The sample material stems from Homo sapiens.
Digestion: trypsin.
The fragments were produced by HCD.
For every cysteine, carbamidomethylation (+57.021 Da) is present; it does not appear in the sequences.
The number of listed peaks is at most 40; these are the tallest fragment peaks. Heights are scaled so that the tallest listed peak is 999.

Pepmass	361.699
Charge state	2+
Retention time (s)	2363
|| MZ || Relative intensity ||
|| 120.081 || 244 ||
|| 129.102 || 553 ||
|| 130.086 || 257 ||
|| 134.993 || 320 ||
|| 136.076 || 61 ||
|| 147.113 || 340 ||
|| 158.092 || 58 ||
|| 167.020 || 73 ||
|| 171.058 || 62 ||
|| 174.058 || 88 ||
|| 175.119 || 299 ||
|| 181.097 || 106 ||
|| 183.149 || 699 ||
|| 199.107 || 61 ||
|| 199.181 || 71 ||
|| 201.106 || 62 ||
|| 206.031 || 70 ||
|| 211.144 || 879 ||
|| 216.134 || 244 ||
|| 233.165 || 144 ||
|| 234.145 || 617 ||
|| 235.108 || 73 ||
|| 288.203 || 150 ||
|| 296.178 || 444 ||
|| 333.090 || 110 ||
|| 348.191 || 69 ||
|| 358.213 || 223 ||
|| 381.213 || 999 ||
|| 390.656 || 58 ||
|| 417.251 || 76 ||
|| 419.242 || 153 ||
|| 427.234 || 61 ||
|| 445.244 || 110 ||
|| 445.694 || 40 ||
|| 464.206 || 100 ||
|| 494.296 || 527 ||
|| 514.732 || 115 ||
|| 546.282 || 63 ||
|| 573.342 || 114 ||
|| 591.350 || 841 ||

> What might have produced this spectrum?
MPLFSK
Estimated probability: 0.99

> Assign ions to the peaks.
y1 (147.113); y2 (234.145); y3 (381.213); y4 (494.296); y5 (591.350); y5 2+ (296.178); y1-H2O (129.102); y1-NH3 (130.086); y2-H2O (216.134); y5-H2O (573.342); a2 (201.106); int. PL-CO (183.149); int. PL (211.144); int. FS (235.108); int. LFS (348.191); int. PLF (358.213); int. PLFS (445.244); immonium F (120.081)

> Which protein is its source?
Calcium-binding protein 39-like (CAB39L, Q9H9S4), residues 4 to 9.

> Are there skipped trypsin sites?
There are none.

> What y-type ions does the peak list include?
y1, y2, y3, y4 and y5.